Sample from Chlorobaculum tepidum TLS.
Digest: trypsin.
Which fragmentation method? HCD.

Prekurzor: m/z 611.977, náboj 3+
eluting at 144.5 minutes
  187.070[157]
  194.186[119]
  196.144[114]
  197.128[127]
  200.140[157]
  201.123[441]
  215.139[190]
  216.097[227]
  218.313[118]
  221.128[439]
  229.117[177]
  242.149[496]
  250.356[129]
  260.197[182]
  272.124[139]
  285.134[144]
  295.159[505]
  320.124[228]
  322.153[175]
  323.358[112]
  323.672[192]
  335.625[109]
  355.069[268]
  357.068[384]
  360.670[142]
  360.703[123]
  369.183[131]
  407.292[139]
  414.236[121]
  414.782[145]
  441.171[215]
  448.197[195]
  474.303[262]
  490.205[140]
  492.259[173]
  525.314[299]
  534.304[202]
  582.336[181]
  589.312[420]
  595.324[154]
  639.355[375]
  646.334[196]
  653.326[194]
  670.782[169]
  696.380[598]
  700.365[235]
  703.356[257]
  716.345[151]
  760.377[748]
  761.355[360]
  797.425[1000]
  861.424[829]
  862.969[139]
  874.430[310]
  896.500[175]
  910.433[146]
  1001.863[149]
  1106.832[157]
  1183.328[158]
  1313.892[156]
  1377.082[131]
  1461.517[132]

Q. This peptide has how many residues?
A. Length: 19 residues.

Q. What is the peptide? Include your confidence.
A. GLAAEGFDIVTGGGPGLM(ox)R, probability 99%

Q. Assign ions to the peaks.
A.
y_9-CH4SO: 797.425
y_9: 861.424
y_8: 760.377
y_8-CH4SO: 696.380
y_5²⁺: 295.159
b_3: 242.149
y_5: 589.312
y_7-CH4SO: 639.355
b_9: 874.430
y_5-CH4SO: 525.314
y_7: 703.356
internal-GFD: 320.124
internal-TGG: 216.097
y_6: 646.334
y_6²⁺: 323.672
y_6-CH4SO: 582.336
y_2: 322.153
y_10-CH4SO: 896.500
y_4: 492.259
internal-AAE: 272.124

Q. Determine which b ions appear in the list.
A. b3 and b9.

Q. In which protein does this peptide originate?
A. AMP nucleosidase (CT0458, Q8KF73), residues 31 to 49.

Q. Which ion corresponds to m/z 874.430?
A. The annotation at m/z 874.430 is b_9, which stands for the first 9 residues (GLAAEGFDI), charge 1+.